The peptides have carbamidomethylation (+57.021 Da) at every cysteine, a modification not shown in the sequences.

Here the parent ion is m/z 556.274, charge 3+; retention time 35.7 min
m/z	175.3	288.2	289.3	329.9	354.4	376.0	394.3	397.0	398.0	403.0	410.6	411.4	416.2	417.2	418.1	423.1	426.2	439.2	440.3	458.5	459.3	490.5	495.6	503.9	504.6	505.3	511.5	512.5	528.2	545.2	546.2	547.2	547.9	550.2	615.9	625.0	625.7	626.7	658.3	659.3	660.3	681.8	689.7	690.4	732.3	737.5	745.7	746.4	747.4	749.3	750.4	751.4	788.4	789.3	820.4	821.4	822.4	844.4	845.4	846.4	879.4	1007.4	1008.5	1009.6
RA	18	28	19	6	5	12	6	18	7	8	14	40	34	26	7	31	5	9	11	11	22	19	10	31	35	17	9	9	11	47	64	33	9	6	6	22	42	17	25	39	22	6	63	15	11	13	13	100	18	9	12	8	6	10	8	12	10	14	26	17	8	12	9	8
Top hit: FDNLM[+15.9949]NQKEDKLR - 85%
PTMs: oxidation on M5
Elemental formula: C70H115N21O24S
From protein: Structural maintenance of chromosomes protein 5 (SMC5, Q8IY18)
Position in protein: 445-457
Protein's organism: Homo sapiens
Observed mass: 1665.800 Da
Order taken from the database: F1-N6, E9-D10
Identified fragments:
b8^2: 504.6
y3: 416.2
y2: 288.2
y1: 175.3
b11^2: 690.4
b6^2: 376.0
b8: 1007.4
b7^2: 440.3
b8+i: 1008.5
b7: 879.4
precursor-H2O^3: 550.2
y6: 788.4

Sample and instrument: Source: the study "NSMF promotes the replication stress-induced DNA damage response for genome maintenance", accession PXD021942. The sample under study is from Homo sapiens. Conditions of this sample: strain: HEK293T; material: cell lysate; extract: FLAG-M2 immunoprecipitation, in-gel digest. Digestion protease: trypsin. Acquisition: CID on Orbitrap Fusion Lumos. Fragments were measured at unit resolution, so match them within 0.5 m/z.